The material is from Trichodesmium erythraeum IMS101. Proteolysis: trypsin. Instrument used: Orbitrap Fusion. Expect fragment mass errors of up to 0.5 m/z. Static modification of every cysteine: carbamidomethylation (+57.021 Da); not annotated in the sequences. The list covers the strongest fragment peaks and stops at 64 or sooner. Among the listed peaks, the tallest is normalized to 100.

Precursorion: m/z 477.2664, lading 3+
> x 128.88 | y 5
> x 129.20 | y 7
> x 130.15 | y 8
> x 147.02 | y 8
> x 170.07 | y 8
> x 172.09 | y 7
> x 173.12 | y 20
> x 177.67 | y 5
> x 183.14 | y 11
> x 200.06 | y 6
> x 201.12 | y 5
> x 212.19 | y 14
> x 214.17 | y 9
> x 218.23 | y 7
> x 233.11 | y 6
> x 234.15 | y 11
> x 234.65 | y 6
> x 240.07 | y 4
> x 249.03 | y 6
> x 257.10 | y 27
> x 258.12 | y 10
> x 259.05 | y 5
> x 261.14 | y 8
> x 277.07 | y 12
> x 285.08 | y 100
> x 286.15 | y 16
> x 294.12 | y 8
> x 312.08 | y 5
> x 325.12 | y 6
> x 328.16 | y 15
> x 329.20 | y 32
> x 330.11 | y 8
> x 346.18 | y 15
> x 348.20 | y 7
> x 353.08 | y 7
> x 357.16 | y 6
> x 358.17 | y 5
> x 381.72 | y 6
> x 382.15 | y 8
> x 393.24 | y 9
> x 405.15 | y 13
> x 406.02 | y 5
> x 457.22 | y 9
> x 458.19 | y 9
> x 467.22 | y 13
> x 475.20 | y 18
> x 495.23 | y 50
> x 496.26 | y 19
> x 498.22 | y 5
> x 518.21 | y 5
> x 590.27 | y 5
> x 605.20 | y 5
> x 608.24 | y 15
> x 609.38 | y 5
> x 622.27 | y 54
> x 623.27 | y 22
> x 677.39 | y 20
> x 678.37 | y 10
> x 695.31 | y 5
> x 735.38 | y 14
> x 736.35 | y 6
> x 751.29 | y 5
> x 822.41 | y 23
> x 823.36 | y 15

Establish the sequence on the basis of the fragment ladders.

The precursor ion at m/z 477.2664 carries charge 3+, so its neutral mass is 1428.777 Da.

We read the y series from the C-terminus, starting from water plus a proton (19.018):
y1 147.02: +128.00 = K/Q
y2 218.23: +71.21 = A
y3 346.18: +127.95 = K/Q
y4 475.20: +129.02 = E
y5 622.27: +147.07 = F
y6 735.38: +113.11 = L/I
y7 822.41: +87.03 = S
Last y ion to whole peptide (MH+): 607.37 = a gap of unknown composition

Take a proton (1.007) as the start and read the b series from the N-terminus:
b2 285.08: +284.07 = possibly F + H, or H + M(+15.99), or K/Q + R (order not shown)
b3 382.15: +97.07 = P
b4 495.23: +113.08 = L/I
b5 608.24: +113.01 = L/I
b6 695.31: +87.07 = S

Partial sequence: (284.07 Da)PLLSLFE(K/Q)A(K/Q). I and L are not distinguished.

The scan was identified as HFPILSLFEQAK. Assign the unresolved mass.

284.07 Da is HF, whose residues add up to 284.127.
Calculated mass 1428.777 Da; observed 1428.777 Da.

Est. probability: 99%
Annotated peaks: 147.02 y1 | 218.23 y2 | 346.18 y3 | 475.20 y4 | 622.27 y5 | 735.38 y6 | 822.41 y7 | 285.08 b2 | 382.15 b3 | 495.23 b4 | 608.24 b5 | 695.31 b6 | 348.20 b6^2 | 405.15 b7^2 | 200.06 y2-18 | 328.16 y3-18 | 329.20 y3-17 | 457.22 y4-18 | 458.19 y4-17 | 590.27 b5-18 | 257.10 a2 | 467.22 a4 | 496.26 b4 M+1 | 609.38 b5 M+1 | 623.27 y5 M+1 | 736.35 y6 M+1 | 823.36 y7 M+1